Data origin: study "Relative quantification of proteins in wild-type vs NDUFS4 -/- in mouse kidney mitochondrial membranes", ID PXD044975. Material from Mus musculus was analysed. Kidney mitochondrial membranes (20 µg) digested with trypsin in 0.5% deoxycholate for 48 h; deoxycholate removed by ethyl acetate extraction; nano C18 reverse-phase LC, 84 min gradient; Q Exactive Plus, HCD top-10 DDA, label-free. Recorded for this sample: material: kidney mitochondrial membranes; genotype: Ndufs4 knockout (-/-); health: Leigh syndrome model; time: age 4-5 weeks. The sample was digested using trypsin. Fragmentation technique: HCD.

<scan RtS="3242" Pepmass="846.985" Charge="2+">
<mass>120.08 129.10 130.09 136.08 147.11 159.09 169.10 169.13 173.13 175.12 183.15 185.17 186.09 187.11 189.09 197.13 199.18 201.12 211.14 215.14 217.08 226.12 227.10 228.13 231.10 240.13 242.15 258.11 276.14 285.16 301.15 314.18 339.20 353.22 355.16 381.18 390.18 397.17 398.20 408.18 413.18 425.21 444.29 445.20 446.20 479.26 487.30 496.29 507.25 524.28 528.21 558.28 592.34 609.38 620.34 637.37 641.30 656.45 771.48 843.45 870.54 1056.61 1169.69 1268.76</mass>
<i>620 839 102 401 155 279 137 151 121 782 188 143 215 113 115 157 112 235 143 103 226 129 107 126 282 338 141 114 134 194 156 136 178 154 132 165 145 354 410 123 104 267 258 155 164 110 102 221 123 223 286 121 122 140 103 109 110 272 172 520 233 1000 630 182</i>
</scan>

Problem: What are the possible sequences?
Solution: (pyro)-QKGQVLGEVDLVGIVR [0.99]

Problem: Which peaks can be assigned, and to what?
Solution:
mz,ion
175.12,y1
240.13,b2
285.16,GQV internal
314.18,KGQ internal
408.18,b4-NH3
425.21,b4
444.29,y4
496.29,a5
507.25,b5-NH3
524.28,b5
609.38,a6
620.34,b6-NH3
637.37,b6
656.45,y6
771.48,y7
870.54,y8
1056.61,y10
1169.69,y11
1268.76,y12

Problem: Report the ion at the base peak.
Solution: Ion: y10. m/z: 1056.61. Corresponds to the last 10 residues (GEVDLVGIVR), charge 1+.

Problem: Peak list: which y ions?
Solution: y1, y4, y6, y7, y8, y10, y11 and y12.

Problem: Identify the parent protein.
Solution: Surfeit locus protein 1 (Surf1, P09925), residues 199 to 214.

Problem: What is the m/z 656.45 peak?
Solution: m/z 656.45 represents y6, namely the last 6 residues (LVGIVR), charge 1+.